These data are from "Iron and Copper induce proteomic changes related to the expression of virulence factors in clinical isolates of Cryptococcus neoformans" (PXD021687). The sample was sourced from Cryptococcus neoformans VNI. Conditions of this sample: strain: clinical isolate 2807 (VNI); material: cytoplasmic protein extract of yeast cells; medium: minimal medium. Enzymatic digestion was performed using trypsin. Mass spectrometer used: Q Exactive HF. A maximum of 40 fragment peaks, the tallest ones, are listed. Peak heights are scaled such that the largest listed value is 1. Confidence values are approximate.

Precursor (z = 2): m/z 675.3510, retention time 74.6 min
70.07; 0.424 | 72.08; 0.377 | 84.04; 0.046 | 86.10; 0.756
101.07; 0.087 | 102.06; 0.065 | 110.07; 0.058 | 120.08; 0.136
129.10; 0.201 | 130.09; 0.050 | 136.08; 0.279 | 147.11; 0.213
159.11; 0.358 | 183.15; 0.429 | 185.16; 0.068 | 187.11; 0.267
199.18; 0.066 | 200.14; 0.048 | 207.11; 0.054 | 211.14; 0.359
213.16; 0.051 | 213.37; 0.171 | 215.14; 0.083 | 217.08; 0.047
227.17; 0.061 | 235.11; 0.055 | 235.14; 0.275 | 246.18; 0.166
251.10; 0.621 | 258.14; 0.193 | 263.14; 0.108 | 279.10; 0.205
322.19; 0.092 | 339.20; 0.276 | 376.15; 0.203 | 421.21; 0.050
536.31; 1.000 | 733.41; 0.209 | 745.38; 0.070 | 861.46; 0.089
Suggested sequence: DYPIQGTSLEVK 99%
Modifications: none
Elemental formula: C60H96N14O21
Backbone bonds with an ion: 6 of 11
Organism: Cryptococcus neoformans
Explained peaks: immonium P = 70.07, immonium V = 72.08, immonium E-H2O = 84.04, immonium L/I = 86.10, immonium Q = 101.07, immonium E = 102.06, y1-H2O = 129.10, y1-NH3 = 130.09, immonium Y = 136.08, y1 = 147.11, int. PI-CO = 183.15, int. PI = 211.14, y2 = 246.18, a2 = 251.10, b2 = 279.10, int. PIQ = 339.20, b3 = 376.15, y10 2+ = 536.31, y7 = 733.41, y8 = 861.46